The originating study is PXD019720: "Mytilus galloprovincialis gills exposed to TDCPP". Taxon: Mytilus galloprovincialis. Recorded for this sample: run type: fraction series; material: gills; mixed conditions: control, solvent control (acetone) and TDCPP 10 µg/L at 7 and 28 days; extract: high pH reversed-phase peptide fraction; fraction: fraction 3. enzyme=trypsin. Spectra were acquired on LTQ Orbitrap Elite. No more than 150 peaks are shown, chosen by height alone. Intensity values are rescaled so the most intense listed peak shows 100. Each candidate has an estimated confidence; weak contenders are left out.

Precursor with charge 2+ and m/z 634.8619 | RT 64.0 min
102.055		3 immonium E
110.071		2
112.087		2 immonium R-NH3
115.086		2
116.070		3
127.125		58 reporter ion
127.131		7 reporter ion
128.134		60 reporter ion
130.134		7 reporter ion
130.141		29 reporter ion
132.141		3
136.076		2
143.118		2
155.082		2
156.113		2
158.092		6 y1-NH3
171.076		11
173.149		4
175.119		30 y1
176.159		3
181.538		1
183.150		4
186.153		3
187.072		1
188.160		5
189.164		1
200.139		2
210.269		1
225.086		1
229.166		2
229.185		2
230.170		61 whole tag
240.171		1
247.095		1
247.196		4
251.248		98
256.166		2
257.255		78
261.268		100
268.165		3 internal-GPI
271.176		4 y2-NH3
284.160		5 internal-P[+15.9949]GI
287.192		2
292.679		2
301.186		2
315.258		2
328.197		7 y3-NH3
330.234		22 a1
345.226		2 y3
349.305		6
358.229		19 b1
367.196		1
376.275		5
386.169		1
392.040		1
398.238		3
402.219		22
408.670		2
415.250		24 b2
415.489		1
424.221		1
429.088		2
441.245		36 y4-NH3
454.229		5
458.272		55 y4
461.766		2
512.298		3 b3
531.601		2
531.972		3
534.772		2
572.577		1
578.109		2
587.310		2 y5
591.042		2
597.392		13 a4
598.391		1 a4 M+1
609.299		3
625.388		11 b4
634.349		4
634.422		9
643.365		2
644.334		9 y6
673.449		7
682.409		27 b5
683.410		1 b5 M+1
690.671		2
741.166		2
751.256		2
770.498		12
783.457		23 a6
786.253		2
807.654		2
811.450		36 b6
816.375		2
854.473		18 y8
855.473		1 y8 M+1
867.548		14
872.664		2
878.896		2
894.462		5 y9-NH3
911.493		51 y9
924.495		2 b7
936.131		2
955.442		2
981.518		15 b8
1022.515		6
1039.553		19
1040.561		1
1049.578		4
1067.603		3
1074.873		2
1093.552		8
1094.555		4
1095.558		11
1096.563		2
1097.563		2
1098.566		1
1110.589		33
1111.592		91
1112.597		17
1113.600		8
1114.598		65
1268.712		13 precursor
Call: [+229.1629]-QGPIGEP[+15.9949]GIR
Probability correct: 90%
Alternative assignments: -
Modifications: a TMT 6/10/11-plex tag on the N-terminus and oxidation on P7; Chemical formula: C52[13C]4H94N15[15N]O17; Monoisotopic mass: 1267.7087 Da; Mass error: +0.4 ppm; Cleavages seen: 9 of 9; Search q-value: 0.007; Source protein: Collagen, type XVIII, alpha (MGAL_10B039461, A0A8B6F802); Protein's organism: Mytilus galloprovincialis; Neutral mass: 1267.709 Da; Order taken from the database: none